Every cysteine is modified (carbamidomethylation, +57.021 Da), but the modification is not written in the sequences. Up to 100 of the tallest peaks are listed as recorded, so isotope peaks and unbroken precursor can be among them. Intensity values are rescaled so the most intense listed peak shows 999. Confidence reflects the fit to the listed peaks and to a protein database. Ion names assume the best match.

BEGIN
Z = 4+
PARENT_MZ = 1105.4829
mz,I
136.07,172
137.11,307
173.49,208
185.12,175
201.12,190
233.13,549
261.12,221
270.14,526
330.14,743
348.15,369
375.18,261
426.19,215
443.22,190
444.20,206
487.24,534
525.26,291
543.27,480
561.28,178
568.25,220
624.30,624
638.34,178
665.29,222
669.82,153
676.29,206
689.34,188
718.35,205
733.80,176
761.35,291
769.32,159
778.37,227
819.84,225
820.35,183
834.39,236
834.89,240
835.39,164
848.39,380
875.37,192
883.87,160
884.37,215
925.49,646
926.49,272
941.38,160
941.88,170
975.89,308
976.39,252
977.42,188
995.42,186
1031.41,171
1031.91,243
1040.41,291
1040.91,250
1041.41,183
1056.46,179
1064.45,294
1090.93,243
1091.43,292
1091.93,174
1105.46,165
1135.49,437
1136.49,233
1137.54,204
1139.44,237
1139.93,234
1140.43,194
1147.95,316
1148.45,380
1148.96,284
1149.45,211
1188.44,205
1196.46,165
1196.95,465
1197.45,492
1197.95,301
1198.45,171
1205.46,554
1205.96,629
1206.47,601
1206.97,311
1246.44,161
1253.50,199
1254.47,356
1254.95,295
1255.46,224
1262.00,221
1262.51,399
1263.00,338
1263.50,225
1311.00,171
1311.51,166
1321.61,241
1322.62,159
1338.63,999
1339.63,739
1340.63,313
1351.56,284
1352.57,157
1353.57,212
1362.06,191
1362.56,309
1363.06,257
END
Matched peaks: 185.12 y1 +R(+10.01) | 487.24 y4 +STN | 624.30 y5 +H | 761.35 y6 +H | 848.39 y7 +S | 977.42 y8 +E | 1064.45 y9 +S | 1135.49 y10 +A | 568.25 y10^2 | 1351.56 y12 +TD | 676.29 y12^2 | 733.80 y13^2 +D | 769.32 y14^2 +A | 819.84 y15^2 +T | 883.87 y16^2 +Q | 941.38 y17^2 +D | 1139.93 y20^2 +TES(+79.97) | 1196.95 y21^2 +N | 1254.47 y22^2 +D | 1311.00 y23^2 +L | 375.18 b4 | 561.28 b6 +SV | 925.49 b9 +LK(+8.01)D | 1338.63 b13 | 669.82 b13^2 | 718.35 b14^2 +P | 875.37 y16-17^2 | 975.89 y18-98^2 | 1040.41 y19-98^2 | 1090.93 y20-98^2 | 1147.95 y21-98^2 | 1188.44 y21-17^2 | 1205.46 y22-98^2 | 1262.00 y23-98^2 | 1362.06 y25-98^2 | 270.14 b3-18 | 444.20 b5-18 | 543.27 b6-18 | 1321.61 b13-17 | 834.39 b16-18^2 | 1105.46 precursor^4 | 201.12 int. SI | 233.13 int. PY-28 | 261.12 int. PY | 330.14 int. PYS-18 | 348.15 int. PYS | 689.34 int. PYSLLD | 136.07 imm Y | 820.35 y15^2 isotope | 834.89 b16-18^2 isotope | 835.39 b16-18^2 2nd isotope | 884.37 y16^2 isotope | 926.49 b9 isotope | 941.88 y17^2 isotope | 976.39 y18-98^2 isotope | 1040.91 y19-98^2 isotope | 1041.41 y19-98^2 2nd isotope | 1091.43 y20-98^2 isotope | 1091.93 y20-98^2 2nd isotope | 1136.49 y10 isotope | 1140.43 y20^2 isotope | 1148.45 y21-98^2 isotope | 1148.96 y21-98^2 2nd isotope | 1149.45 y21-98^2 3rd isotope | 1197.45 y21^2 isotope | 1197.95 y21^2 2nd isotope | 1198.45 y21^2 3rd isotope | 1205.96 y22-98^2 isotope | 1206.47 y22-98^2 2nd isotope | 1206.97 y22-98^2 3rd isotope | 1262.51 y23-98^2 isotope | 1263.00 y23-98^2 2nd isotope | 1263.50 y23-98^2 3rd isotope | 1311.51 y23^2 isotope | 1322.62 b13-17 isotope | 1339.63 b13 isotope | 1340.63 b13 2nd isotope | 1352.57 y12 isotope | 1353.57 y12 2nd isotope | 1362.56 y25-98^2 isotope | 1363.06 y25-98^2 2nd isotope
Rank 1: SSISSVLK(+8.01)DPDSNPYSLLDNTES(+79.97)DQTADTDASESHHSTNR(+10.01)
Chance of being right: 98%
Competing matches: none close
PTMs: a heavy SILAC label on K8, phosphorylation on S23 and a heavy SILAC label on R40 | Molecular formula: C163[13C]12H275N46[15N]6O79P | Precursor error: -0.8 ppm | Explained intensity: 86% | From protein: RNA-binding protein FXR1 (FXR1, P51114) | Residues: 463-502 | Precursor neutral mass: 4417.902 Da

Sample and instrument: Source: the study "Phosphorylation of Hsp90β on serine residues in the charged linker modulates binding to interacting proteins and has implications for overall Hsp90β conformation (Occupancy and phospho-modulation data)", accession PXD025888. Origin (species): Homo sapiens. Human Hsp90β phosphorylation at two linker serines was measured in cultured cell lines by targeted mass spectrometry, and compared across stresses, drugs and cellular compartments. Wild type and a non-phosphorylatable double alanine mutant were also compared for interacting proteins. Spectra were acquired on Orbitrap Fusion.